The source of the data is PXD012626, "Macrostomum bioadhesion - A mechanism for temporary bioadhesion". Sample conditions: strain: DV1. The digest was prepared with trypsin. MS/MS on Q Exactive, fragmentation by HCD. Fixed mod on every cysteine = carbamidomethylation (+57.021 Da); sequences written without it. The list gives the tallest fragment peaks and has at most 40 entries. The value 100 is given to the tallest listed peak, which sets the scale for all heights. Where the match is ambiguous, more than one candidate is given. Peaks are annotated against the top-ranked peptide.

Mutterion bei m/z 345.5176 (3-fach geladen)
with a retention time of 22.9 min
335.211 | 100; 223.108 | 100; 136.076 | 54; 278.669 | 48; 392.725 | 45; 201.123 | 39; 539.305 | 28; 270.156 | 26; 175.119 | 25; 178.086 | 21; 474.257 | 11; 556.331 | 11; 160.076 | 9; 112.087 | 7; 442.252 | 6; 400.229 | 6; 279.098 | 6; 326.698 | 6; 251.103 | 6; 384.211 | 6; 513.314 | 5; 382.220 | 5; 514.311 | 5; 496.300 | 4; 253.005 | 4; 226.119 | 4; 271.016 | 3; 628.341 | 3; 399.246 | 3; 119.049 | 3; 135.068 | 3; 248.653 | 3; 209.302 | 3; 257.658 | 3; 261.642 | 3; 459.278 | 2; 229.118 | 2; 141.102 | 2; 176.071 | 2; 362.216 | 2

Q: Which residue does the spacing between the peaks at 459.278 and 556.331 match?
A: The spacing comes out at 97.053. That corresponds to proline (P), residue mass 97.053.

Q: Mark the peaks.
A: y1 at 175.119 | y3 at 459.278 | y4 at 556.331 | y4++ at 278.669 | y5++ at 335.211 | y6++ at 392.725 | y7++ at 474.257 | b2 at 251.103 | y3-NH3 at 442.252 | y4-NH3 at 539.305 | y4-NH3++ at 270.156 | y5-NH3++ at 326.698 | y6-NH3++ at 384.211 | a2 at 223.108 | DL-CO internal at 201.123 | PQ internal at 226.119 | DL internal at 229.118 | YD internal at 279.098 | PQR internal at 382.220 | imm(R-NH3) at 112.087 | imm(Y) at 136.076

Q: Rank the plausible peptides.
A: SYDLPQRR
Chance of being right: 99%

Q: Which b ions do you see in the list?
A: b2.

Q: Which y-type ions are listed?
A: y1, y3, y4, y5, y6 and y7.

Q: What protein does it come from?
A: VWFD domain-containing protein (A0A1I8H5S9), residues 2026 to 2033 (not unique: other genes encoding it, 3).

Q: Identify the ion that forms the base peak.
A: At m/z 335.211 the ion is y5++, which denotes the last 5 residues (LPQRR), charge 2+.